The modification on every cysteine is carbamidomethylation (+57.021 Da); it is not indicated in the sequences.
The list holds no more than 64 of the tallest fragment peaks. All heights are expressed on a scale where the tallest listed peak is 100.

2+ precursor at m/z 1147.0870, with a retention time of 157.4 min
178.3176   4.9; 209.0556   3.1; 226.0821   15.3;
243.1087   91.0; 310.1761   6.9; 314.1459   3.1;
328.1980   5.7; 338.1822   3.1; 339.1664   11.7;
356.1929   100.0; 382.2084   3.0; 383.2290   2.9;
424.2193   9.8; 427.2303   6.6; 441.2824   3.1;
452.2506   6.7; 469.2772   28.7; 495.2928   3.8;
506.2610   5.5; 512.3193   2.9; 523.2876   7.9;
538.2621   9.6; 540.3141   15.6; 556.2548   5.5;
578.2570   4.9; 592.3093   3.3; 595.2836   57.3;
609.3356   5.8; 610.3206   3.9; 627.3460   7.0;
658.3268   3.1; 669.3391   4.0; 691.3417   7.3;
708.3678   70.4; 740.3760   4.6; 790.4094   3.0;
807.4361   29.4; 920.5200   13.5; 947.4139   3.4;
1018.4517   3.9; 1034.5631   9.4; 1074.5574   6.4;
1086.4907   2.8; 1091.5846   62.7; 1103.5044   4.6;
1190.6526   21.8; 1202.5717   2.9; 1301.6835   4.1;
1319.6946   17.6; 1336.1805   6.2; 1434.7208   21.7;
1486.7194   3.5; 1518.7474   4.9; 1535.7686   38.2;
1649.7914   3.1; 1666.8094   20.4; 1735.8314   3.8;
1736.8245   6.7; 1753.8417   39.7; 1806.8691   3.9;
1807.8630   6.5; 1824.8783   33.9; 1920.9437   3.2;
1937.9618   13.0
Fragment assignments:
ion	m/z
y2	310.18
y3	424.22
y4	538.26
y5	595.28
y6	708.37
y7	807.44
y8	920.52
y9	1034.56
y10	1091.58
y11	1190.65
y12	1319.69
y13	1434.72
y14	1535.77
y15	1666.81
y16	1753.84
y17	1824.88
y18	1937.96
b2	243.11
b3	356.19
b4	469.28
b5	540.31
b6	627.35
b10	1103.50
b11	1202.57
b14	1486.72
y5-17	578.26
y6-17	691.34
y7-17	790.41
y10-17	1074.56
y12-18	1301.68
y14-17	1518.75
y15-17	1649.79
y16-18	1735.83
y16-17	1736.82
y17-18	1806.87
y17-17	1807.86
y18-17	1920.94
b2-17	226.08
b3-18	338.18
b3-17	339.17
b4-17	452.25
b5-17	523.29
b6-18	609.34
b6-17	610.32
b7-18	740.38
a3	328.20
a4	441.28
a5	512.32
Leading candidate: NQLLASMTDEVGNLVLGNNYK
Posterior probability: 0.90
Formula: C98H161N27O34S
Theoretical neutral mass: 2292.1420 Da
Error: +7.6 ppm
Observed mass: 2292.159 Da
Stretches of unproven order: N1-Q2, Y20-K21

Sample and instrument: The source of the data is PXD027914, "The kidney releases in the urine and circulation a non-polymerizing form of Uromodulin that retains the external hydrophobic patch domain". Experimental condition: organism: Homo sapiens; method: Orbitrap Fusion Lumos, trypsin digest, EThcD. Protein cleavage by trypsin. These are HCD spectra.